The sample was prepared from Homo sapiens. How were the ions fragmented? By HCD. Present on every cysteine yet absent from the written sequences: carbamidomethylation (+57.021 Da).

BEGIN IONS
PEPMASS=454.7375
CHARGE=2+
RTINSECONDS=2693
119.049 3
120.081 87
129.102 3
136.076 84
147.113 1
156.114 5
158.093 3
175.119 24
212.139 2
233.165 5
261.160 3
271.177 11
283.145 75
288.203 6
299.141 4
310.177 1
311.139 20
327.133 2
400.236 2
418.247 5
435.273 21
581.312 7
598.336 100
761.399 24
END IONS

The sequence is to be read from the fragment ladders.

Neutral precursor mass: 907.460 Da, from m/z 454.7375 at charge 2+.

In the y series, reading runs from the C-terminus and begins at water plus a proton (19.018):
y1 175.119: +156.101 = R
y2 288.203: +113.084 = L/I
y3 435.273: +147.070 = F
y4 598.336: +163.063 = Y
y5 761.399: +163.063 = Y
The gap from the last y ion to the whole peptide (MH+) is 147.07, which corresponds to F

We match the spectrum to FYYFIR, calculated mass 907.459 Da. Caveat: nothing in these steps tells L from I.

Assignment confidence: 0.99
Peak assignments: y1 = 175.12, y2 = 288.20, y3 = 435.27, y4 = 598.34, y5 = 761.40, b2 = 311.14, y1-NH3 = 158.09, y2-NH3 = 271.18, y3-NH3 = 418.25, y4-NH3 = 581.31, a2 = 283.15, internal-FI-CO = 233.17, internal-FI = 261.16, internal-YY-CO = 299.14, internal-YY = 327.13, F immonium = 120.08, Y immonium = 136.08